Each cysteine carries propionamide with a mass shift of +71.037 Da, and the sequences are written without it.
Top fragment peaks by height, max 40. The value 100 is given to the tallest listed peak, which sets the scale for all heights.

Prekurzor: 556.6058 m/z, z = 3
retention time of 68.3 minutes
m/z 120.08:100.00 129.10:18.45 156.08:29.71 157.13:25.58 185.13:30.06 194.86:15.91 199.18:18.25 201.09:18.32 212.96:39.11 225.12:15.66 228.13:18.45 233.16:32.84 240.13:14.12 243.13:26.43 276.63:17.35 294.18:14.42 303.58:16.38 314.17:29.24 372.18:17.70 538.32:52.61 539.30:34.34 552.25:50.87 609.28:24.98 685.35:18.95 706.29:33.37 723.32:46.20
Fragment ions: y1 +H at 156.08 | y5 at 552.25 | y5^2 at 276.63 | y6 +G at 609.28 | y7 +N at 723.32 | b2 +LA at 185.13 | b3 +E at 314.17 | b6 +LEE at 685.35 | y7-17 at 706.29 | a2 at 157.13 | AE internal at 201.09 | EL-18 internal at 225.12 | IN internal at 228.13 | EL internal at 243.13 | ELE internal at 372.18 | imm(F) at 120.08
Candidates, best first: {"LAELEEFINGPNNAH": "almost certain, 99%"}
PTMs: none
Precursor mass error: +0.3 ppm
Share of listed intensity explained: 66%
Cleavages seen: 7 of 14
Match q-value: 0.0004
Species: Bos taurus
Observed mass: 1666.796 Da
Specificity: one end was not made by the enzyme
Residues whose order the peaks leave open: L1-A2, L4-E6, F7-I8, P11-A14

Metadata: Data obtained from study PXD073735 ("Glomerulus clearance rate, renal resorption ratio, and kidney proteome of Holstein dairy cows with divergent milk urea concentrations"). The sample comes from Bos taurus. Digested with trypsin. Data were collected on Q Exactive HF.